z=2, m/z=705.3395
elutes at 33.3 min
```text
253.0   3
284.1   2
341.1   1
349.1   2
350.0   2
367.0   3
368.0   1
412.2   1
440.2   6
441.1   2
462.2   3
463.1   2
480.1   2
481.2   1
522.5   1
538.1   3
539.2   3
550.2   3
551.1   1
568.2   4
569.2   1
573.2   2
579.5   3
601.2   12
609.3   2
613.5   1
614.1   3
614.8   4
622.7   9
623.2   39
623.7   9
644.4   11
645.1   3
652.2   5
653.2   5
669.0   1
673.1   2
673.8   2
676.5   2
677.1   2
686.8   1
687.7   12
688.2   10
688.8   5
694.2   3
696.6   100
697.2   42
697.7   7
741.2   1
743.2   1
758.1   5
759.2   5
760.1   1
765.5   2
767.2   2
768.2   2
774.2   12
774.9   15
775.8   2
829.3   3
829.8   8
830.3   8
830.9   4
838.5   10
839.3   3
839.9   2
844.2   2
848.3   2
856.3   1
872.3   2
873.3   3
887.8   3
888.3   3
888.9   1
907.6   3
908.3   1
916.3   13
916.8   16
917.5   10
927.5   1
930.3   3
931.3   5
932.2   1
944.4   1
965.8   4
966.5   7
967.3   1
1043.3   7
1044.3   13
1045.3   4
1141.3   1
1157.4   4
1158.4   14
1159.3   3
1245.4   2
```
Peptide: LPQQANDYLNSF, tentative
Assignments: y2+ = 253.0 | y3+ = 367.0 | y4-H2O+ = 462.2 | y4+ = 480.1 | b6+ = 652.2 | p-H2O++ = 696.6 | p-NH3++ = 697.2 | y7+ = 872.3 | b8+ = 930.3

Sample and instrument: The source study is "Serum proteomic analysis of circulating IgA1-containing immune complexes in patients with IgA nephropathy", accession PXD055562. The biological material was derived from Homo sapiens. Protease used: trypsin. Acquisition instrument: LTQ Orbitrap Velos. Low-resolution MS/MS; allow 0.5 m/z on fragment masses.